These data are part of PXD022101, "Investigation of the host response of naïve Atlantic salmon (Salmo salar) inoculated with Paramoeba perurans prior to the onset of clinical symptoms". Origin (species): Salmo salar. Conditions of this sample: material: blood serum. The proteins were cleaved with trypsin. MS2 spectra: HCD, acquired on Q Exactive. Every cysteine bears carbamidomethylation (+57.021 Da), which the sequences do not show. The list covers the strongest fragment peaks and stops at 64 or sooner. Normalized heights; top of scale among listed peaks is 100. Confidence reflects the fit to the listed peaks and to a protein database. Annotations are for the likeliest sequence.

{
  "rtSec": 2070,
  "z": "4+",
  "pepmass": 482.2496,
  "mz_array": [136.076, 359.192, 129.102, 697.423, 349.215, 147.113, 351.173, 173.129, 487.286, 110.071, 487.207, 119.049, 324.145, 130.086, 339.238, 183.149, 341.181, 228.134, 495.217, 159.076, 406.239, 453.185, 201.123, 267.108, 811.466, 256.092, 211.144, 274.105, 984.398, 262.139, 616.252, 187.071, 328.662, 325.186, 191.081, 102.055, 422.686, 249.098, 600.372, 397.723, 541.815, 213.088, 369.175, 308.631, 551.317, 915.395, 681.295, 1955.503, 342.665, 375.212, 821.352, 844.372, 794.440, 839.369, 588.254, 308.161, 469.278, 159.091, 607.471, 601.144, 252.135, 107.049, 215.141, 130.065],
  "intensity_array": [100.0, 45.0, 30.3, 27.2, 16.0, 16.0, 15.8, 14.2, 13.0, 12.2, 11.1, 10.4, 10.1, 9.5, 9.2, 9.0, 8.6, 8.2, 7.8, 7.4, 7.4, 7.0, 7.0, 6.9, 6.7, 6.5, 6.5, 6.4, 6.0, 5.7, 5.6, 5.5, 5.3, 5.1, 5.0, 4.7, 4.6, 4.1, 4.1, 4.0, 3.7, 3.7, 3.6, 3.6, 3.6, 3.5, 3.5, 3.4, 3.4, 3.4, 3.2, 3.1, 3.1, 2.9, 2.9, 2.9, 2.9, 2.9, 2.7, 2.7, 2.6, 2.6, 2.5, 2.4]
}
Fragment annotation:
m/z 147.113: y1+ +K
m/z 262.139: y2+ +D
m/z 359.192: y3+ +P
m/z 487.286: y4+ +K
m/z 600.372: y5+ +L
m/z 697.423: y6+ +P
m/z 349.215: y6++
m/z 811.466: y7+ +N
m/z 406.239: y7++
m/z 541.815: y10++ +ASL
m/z 487.207: b3+ +YWH
m/z 616.252: b4+ +E
m/z 308.631: b4++
m/z 844.372: b6+ +ID
m/z 422.686: b6++
m/z 915.395: b7+ +A
m/z 129.102: y1-H2O+
m/z 130.086: y1-NH3+
m/z 341.181: y3-H2O+
m/z 469.278: y4-H2O+
m/z 794.440: y7-NH3+
m/z 397.723: y7-NH3++
m/z 588.254: a4+
m/z 159.076: internal AS
m/z 173.129: internal SL-CO
m/z 183.149: internal PL-CO
m/z 187.071: internal DA
m/z 201.123: internal SL
m/z 211.144: internal PL
m/z 213.088: internal PD
m/z 228.134: internal LN
m/z 249.098: internal HE-H2O
m/z 256.092: internal DAS-H2O
m/z 267.108: internal HE
m/z 274.105: internal DAS
m/z 324.145: internal WH
m/z 325.186: internal LNP
m/z 339.238: internal PLK
m/z 453.185: internal WHE
m/z 495.217: internal HEID
m/z 551.317: internal PLKPD
m/z 102.055: E immonium
m/z 110.071: H immonium
m/z 136.076: Y immonium
m/z 159.091: W immonium
Sequence: YWHEIDASLNPLKPDK, very high, 99%
Modifications: none
Backbone bonds with an ion: 11 of 15
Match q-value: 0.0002
Taxon: Salmo salar
Precursor neutral mass: 1924.969 Da
Residues the ladder does not order: Y1-H3, I5-D6, S8-L9